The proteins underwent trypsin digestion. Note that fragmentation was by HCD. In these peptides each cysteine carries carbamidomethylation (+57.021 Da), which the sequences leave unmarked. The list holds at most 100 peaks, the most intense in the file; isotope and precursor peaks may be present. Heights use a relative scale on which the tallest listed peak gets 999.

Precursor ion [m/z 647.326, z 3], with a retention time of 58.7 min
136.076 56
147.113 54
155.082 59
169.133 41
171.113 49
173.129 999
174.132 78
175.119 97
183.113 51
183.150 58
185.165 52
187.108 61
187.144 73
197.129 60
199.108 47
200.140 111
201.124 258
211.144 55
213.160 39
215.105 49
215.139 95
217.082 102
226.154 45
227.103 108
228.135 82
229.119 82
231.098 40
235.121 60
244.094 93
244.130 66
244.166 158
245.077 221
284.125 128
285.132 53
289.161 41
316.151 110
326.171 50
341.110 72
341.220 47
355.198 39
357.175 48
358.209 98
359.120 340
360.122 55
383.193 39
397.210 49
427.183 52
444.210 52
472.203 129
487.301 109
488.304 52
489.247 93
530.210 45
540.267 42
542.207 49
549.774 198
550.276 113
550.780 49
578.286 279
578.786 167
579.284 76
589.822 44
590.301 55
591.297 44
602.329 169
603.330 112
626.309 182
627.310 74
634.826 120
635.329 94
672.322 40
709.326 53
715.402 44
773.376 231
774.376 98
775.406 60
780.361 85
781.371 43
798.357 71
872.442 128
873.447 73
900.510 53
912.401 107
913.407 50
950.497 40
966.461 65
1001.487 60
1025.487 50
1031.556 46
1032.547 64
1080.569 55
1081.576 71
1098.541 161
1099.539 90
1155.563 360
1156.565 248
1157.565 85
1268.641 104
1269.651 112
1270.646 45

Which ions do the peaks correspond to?
147.113	y1 +K
244.166	y2 +P
358.209	y3 +N
489.247	y4 +M
626.309	y5 +H
773.376	y6 +F
872.442	y7 +V
1001.487	y8 +E
1098.541	y9 +P
549.774	y9²⁺
1155.563	y10 +G
578.286	y10²⁺
1268.641	y11 +L
634.826	y11²⁺
201.124	b2 +SL
316.151	b3 +D
672.322	b6 +ENL
226.154	y2-H2O
183.113	b2-H2O
427.183	b4-H2O
542.207	b5-NH3
173.129	a2
155.082	int. GP
171.113	int. LG
199.108	int. PE-CO
200.140	int. NL-CO
217.082	int. DE-CO
227.103	int. PE
228.135	int. NL
229.119	int. LD
244.094	int. EN
245.077	int. DE
284.125	int. GPE
285.132	int. FH
326.171	int. PEV
341.110	int. DEN-H2O
341.220	int. NLL
357.175	int. ENL
359.120	int. DEN
383.193	int. GPEV
397.210	int. LGPE
472.203	int. LDEN
174.132	a2 isotope
360.122	int. DEN isotope
550.276	y9²⁺ isotope
550.780	y9²⁺ 2nd isotope
578.786	y10²⁺ isotope
579.284	y10²⁺ 2nd isotope
627.310	y5 isotope
635.329	y11²⁺ isotope
774.376	y6 isotope
873.447	y7 isotope
1099.539	y9 isotope
1156.565	y10 isotope
1157.565	y10 2nd isotope
1269.651	y11 isotope
1270.646	y11 2nd isotope

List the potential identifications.
SLDENLLGPEVFHMNPK
Reliability: 99%
Close rivals: none in contention

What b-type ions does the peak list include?
b2, b3 and b6.